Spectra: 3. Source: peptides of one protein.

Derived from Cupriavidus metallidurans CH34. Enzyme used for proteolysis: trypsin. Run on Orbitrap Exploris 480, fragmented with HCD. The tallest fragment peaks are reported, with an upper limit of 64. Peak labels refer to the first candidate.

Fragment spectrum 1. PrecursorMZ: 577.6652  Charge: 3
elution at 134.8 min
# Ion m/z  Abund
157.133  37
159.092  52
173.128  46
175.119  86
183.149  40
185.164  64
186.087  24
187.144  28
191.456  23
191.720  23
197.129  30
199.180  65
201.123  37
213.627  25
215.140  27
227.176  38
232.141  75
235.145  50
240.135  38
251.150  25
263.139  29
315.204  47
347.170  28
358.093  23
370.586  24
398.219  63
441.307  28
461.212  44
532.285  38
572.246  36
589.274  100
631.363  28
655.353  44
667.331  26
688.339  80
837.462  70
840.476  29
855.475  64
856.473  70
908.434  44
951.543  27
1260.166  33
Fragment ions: 175.119 [y1+]; 199.180 [a2+]; 227.176 [b2+]; 232.141 [y2+]; 347.170 [y3+]; 441.307 [b4+]; 461.212 [y4+]; 572.246 [y5-NH3+]; 589.274 [y5+]; 688.339 [y6+]
Proposed peptide: ILLTLVGLGYVQNDGR (0.99)

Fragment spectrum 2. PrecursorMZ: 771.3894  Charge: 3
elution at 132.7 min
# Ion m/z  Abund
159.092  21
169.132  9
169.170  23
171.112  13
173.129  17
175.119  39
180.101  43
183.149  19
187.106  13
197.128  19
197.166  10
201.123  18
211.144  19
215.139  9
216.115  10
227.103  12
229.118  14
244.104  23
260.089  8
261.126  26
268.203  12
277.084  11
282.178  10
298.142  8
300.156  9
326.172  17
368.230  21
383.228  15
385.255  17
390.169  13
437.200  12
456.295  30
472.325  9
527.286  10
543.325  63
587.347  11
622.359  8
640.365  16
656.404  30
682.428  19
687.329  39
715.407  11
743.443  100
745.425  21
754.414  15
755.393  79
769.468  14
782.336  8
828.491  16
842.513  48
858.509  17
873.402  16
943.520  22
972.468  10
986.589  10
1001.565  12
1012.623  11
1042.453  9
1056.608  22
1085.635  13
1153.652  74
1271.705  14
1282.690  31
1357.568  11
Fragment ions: 159.092 [immonium W]; 175.119 [y1+]; 216.115 [a2+]; 244.104 [b2+]; 300.156 [internal-EGL]; 368.230 [y3-NH3+]; 385.255 [y3+]; 456.295 [y4+]; 543.325 [y5+]; 656.404 [y6+]; 743.443 [y7+]; 782.336 [b7-H2O+]; 842.513 [y8+]; 1012.623 [y10+]; 1042.453 [b9+]; 1357.568 [b12+]
Proposed peptide: GWAQNDQELEEGLVSLSAPIR (0.99)

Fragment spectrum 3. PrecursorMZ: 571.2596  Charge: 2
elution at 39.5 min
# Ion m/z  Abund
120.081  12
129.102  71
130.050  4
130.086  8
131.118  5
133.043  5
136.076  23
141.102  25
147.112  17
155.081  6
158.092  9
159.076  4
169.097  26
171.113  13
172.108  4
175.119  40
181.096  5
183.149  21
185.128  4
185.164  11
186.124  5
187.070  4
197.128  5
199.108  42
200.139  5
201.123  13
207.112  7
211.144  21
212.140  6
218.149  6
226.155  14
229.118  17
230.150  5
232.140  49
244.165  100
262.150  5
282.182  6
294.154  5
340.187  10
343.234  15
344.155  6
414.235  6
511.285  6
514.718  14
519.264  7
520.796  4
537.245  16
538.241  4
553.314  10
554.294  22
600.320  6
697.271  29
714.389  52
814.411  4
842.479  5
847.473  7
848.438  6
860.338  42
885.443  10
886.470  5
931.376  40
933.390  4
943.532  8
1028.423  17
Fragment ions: 133.043 [immonium C(cam)]; 136.076 [immonium Y]; 158.092 [y1-NH3+]; 175.119 [y1+]; 183.149 [a2+]; 211.144 [b2+]; 232.140 [y2+]; 282.182 [b3+]; 514.718 [y9++]; 537.245 [y5+]; 697.271 [y6+]; 860.338 [y7+]; 931.376 [y8+]; 1028.423 [y9+]
Proposed peptide: LPAYC[Carbamidomethyl]SSMGR (0.99)

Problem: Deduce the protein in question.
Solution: Transcriptional regulator, IclR family (Rmet_3639, Q1LH65).

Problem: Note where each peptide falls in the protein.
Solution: ILLTLVGLGYVQNDGR (95-110), LPAYCSSMGR (182-191), GWAQNDQELEEGLVSLSAPIR (236-256).

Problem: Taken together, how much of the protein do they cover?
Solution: Of the 303 residues in the protein, the peptides cover 47, or 16%.